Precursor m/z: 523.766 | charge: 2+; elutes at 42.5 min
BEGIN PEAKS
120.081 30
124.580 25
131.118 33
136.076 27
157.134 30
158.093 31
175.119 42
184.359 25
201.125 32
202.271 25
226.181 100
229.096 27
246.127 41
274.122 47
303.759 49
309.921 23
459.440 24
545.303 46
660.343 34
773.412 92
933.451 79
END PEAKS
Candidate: IC(cam)LDQLER (prob. 90%)
Elemental formula: C43H75N13O15S
Calculated mass: 1045.5226 Da
Intensity explained: 48%
Backbone bonds with an ion: 5 of 7
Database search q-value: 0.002
Neutral mass: 1045.517 Da
Stretches of unproven order: Q5-E7
Assigned peaks: {"y1": 175.12, "y4": 545.30, "y5": 660.34, "y6": 773.41, "y7": 933.45, "b2": 274.12, "y1-NH3": 158.09, "a2": 246.13}

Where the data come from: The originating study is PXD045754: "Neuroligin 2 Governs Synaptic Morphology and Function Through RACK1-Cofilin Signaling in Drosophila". Sample species: Drosophila melanogaster. The peptides come from proteins digested with trypsin. MS2 spectra: HCD, acquired on Q Exactive.